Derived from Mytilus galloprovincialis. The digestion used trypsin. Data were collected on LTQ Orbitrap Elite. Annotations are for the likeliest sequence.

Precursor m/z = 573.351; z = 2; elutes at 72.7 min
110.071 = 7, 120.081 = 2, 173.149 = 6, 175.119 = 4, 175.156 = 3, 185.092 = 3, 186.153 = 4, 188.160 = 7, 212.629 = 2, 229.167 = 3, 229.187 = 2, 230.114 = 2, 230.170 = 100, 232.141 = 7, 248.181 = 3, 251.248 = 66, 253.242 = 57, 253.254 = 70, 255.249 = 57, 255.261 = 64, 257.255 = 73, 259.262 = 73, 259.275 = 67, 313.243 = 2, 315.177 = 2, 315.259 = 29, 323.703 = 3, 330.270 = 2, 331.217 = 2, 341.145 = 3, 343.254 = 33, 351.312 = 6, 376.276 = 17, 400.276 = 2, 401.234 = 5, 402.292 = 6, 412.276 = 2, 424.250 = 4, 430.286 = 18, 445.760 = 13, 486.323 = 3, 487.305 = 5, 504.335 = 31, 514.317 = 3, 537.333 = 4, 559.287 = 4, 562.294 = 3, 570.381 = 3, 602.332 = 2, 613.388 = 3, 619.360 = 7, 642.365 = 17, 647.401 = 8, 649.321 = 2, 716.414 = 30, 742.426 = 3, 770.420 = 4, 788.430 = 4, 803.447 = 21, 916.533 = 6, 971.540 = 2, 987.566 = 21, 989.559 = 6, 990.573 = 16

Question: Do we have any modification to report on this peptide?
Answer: Yes. Reportable: a TMT 6/10/11-plex tag on the N-terminus and a TMT 6/10/11-plex tag on K7.

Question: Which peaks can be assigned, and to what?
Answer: 376.28: y1 | 504.34: y3 | 619.36: y4 | 716.41: y5 | 803.45: y6 | 343.25: b1 | 430.29: b2 | 642.37: b4 | 770.42: b6 | 486.32: y3-H2O | 487.31: y3-NH3 | 602.33: y4-NH3 | 412.28: b2-H2O | 315.26: a1 | 402.29: a2 | 742.43: a6 | 341.15: internal-PDGA | 230.17: intact tag

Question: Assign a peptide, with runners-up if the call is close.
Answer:
#1 (+229.16)-ISPDGAK(+229.16)	95%

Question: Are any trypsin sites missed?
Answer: It has none.

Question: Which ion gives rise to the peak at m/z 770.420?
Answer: m/z 770.420 is assigned as b6, that is, the first 6 residues (ISPDGA), charge 1+.